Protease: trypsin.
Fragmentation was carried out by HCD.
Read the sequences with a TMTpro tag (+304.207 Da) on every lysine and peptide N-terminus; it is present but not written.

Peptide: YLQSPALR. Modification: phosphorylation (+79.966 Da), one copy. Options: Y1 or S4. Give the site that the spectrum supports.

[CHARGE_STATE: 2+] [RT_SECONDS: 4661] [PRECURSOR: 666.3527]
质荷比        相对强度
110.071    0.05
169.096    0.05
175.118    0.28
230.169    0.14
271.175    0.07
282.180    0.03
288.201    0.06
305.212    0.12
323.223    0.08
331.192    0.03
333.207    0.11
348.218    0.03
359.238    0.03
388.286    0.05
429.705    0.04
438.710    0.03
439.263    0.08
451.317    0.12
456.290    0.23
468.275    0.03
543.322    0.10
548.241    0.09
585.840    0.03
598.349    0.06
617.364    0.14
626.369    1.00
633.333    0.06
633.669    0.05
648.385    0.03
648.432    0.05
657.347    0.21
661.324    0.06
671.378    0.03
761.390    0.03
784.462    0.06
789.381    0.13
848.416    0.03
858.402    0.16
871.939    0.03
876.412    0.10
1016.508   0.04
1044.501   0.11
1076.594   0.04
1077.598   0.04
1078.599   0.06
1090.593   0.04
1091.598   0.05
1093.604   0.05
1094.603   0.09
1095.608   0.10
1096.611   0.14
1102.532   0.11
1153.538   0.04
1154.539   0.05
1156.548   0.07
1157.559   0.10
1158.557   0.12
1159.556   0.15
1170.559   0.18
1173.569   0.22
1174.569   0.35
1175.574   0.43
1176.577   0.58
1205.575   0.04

Site: Y1. Peptide: Y(ph)LQSPALR. Y1 fits y5 at 543.322, b1 at 548.241 and b3 at 789.381; the alternative, S4, fails to.

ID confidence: 99%
Peak labels:
y1: 175.118
y2-NH3: 271.175
int PAL: 282.180
y2: 288.201
intact tag: 305.212
y3: 359.238
y4-NH3: 439.263
y4: 456.290
y5: 543.322
b1: 548.241
precursor-H3PO4++: 617.364
a2: 633.333
precursor-H2O++: 657.347
b2: 661.324
y6: 671.378
a3: 761.390
y7: 784.462
b3: 789.381
a4: 848.416
b4-H2O: 858.402
b4: 876.412
a6: 1016.508
b6: 1044.501